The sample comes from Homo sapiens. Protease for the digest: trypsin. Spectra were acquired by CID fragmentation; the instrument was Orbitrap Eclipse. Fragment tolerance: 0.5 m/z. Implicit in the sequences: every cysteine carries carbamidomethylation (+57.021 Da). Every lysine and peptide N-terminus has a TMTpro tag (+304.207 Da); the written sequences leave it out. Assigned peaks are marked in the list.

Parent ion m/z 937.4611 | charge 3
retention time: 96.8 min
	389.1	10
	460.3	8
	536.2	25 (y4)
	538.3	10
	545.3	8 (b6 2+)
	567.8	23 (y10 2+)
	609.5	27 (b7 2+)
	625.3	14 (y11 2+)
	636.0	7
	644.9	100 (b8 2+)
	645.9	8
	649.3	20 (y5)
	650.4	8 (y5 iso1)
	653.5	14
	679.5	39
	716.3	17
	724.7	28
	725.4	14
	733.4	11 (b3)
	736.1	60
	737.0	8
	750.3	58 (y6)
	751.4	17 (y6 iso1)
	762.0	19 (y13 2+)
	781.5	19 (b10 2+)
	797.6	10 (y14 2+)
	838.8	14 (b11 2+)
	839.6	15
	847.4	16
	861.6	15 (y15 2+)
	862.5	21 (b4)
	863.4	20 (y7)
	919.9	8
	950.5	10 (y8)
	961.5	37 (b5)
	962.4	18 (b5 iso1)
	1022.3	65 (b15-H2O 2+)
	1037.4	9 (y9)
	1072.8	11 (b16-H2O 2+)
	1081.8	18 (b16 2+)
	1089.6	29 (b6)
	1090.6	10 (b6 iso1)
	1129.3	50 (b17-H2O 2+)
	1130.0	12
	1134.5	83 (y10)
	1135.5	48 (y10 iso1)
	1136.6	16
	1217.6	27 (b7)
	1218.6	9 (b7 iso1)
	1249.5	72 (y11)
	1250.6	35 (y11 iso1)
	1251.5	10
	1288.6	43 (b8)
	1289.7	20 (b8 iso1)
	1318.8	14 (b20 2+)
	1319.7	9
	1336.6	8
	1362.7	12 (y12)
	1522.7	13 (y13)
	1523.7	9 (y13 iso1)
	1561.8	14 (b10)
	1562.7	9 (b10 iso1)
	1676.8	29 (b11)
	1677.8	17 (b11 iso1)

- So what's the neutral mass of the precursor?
  2809.361 Da, where the mass equals 3 times (m/z − 1.00728).

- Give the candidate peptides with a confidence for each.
    WLEEVQQACLDPSSLTLDDMR | 0.99

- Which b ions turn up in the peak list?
  b3, b4, b5, b6, b7, b8, b10, b11, b16 and b20.

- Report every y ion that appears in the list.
  y4, y5, y6, y7, y8, y9, y10, y11, y12, y13, y14 and y15.

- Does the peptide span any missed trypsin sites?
  Missed cleavages: none.

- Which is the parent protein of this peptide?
  Lysine-specific demethylase 5B (KDM5B, Q9UGL1), residues 919 to 939.